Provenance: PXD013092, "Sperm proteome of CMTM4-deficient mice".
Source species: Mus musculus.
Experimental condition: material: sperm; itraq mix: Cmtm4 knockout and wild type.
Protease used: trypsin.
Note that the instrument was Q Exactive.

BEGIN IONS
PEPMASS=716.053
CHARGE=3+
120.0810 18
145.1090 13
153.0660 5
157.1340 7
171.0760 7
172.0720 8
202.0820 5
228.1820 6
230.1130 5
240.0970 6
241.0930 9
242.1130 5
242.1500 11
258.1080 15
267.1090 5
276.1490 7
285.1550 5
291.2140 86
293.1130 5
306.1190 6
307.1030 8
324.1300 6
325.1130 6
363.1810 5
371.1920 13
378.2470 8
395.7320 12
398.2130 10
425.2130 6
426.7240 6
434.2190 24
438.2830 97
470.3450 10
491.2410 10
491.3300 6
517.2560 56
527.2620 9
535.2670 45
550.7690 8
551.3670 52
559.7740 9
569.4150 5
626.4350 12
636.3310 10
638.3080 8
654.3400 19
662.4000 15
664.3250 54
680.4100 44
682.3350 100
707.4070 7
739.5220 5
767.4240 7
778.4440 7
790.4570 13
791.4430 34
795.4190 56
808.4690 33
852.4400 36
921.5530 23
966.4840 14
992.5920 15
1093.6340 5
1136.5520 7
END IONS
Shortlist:
- (itraq4)-MSATFIGNSTAIQELFK(itraq4): high, 85%
- (itraq4)-MASTFIGNSTAIQELFK(itraq4): very low, 10%
More than one peptide fits the precursor and some of the fragments.
Monoisotopic mass: 2145.1384 Da; Intensity explained: 82%; Measured neutral mass: 2145.137 Da
Interpreted peaks, taking the likeliest candidate: {"F immonium": 120.0810, "tag ion": 145.1090, "internal-GN": 172.0720, "internal-NS": 202.0820, "internal-QE-CO": 230.1130, "internal-QE-H2O": 240.0970, "internal-IQ": 242.1500, "internal-QE": 258.1080, "b1": 276.1490, "internal-IGN": 285.1550, "y1": 291.2140, "b2": 363.1810, "internal-IQE": 371.1920, "y5-H2O++": 395.7320, "b3": 434.2190, "y2": 438.2830, "b4-H2O": 517.2560, "b4": 535.2670, "y3": 551.3670, "a5": 654.3400, "y4-H2O": 662.4000, "b5-H2O": 664.3250, "y4": 680.4100, "b5": 682.3350, "a6": 767.4240, "y5-H2O": 790.4570, "y5-NH3": 791.4430, "b6": 795.4190, "y5": 808.4690, "b7": 852.4400, "y6": 921.5530, "b8": 966.4840, "y7": 992.5920, "y8": 1093.6340, "b10-H2O": 1136.5520}